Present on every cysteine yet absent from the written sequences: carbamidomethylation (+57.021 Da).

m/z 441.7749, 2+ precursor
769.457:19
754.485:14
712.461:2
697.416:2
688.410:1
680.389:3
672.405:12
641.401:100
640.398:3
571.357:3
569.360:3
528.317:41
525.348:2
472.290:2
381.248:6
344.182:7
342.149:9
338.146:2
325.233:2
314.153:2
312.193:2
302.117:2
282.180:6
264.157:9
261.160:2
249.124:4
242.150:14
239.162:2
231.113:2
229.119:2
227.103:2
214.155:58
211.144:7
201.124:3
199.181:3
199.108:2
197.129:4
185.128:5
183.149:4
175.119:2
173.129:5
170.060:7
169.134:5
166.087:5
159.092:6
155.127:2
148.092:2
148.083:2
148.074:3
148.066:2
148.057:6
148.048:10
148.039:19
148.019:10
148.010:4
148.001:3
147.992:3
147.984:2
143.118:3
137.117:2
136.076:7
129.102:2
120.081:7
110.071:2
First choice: LTFR(+10)GLR(+10)
Assignment confidence: about even
Interpreted peaks: [(120.081, "immonium F"), (185.128, "y1"), (197.129, "b2-H2O"), (528.317, "b4"), (769.457, "y6")]

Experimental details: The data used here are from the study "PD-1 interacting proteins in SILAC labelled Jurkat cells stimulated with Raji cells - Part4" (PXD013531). Source organism: Homo sapiens. Sample details: strain: Jurkat T cells with heavy-labelled Raji B cells; material: PD-1-OST affinity-purified complexes from cell lysate; extract: Strep-Tactin affinity purification. Proteins were digested with trypsin. Instrument | Orbitrap Fusion Lumos. Charge deconvolution was applied to those fragments whose charge was readable.